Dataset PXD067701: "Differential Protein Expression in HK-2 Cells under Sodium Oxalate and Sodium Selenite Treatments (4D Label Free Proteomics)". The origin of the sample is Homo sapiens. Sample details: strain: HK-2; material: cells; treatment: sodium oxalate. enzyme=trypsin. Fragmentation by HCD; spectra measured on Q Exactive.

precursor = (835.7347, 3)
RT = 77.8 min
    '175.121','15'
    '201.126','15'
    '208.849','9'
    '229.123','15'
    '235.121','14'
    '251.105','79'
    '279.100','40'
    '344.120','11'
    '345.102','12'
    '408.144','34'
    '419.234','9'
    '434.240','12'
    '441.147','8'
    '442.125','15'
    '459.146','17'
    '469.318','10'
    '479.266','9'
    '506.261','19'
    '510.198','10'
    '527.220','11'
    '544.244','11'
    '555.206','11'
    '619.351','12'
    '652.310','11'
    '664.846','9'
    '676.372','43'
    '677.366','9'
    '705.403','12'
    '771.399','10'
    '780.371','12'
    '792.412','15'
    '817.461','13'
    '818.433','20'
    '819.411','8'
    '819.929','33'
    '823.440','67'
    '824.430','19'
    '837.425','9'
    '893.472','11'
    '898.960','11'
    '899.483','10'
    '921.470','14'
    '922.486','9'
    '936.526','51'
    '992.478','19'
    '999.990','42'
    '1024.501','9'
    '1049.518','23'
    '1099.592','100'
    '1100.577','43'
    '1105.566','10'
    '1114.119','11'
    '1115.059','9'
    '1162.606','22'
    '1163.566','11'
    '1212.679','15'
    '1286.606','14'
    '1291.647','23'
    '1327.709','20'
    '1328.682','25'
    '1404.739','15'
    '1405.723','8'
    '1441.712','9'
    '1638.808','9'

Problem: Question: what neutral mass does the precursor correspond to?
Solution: The value is 2504.182 Da, the product of (m/z − 1.00728) and 3.

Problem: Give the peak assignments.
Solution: y1 +R 175.121 | y6 792.412 | y7 +E 921.470 | y8 +A 992.478 | y9 +L 1105.566 | y10 +G 1162.606 | y11 +E 1291.647 | y12 +L 1404.739 | y13++ +H 771.399 | y14 +P 1638.808 | y14++ 819.929 | y16++ +SA 898.960 | y18++ +SD 999.990 | y19++ +V 1049.518 | b2 +DY 279.100 | b3 +E 408.144 | a2 251.105

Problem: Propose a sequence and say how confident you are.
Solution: DYEVSDSAPHLEGLAEFQENVR
Assignment confidence: 99%

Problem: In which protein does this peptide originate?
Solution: Kinetochore protein Spc25 (SPC25, Q9HBM1), residues 181 to 202.

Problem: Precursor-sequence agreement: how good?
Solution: Using the theoretical m/z of 835.7225, one obtains an error of +14.6 ppm.

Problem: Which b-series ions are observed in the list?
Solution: b2 and b3.